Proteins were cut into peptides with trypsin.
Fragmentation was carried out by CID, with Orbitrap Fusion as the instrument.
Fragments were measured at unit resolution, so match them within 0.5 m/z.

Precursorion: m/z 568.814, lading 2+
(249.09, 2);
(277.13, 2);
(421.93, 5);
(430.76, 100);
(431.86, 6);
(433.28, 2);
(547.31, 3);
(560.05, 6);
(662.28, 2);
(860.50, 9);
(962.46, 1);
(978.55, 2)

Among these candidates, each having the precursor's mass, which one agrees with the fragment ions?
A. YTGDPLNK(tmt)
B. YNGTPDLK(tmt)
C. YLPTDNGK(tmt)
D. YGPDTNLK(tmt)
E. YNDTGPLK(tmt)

Answer: C, YLPTDNGK(tmt). Compare the matched b and y ions: 0 for A, 0 for B, 6 for C, 1 for D and 0 for E.

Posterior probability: 99%
Interpreted peaks:
430.76 → y(6)++
860.50 → y(6)
560.05 → parent-H2O++
421.93 → y(6)-H2O++
547.31 → y(3)
249.09 → a(2)
277.13 → b(2)
433.28 → y(2)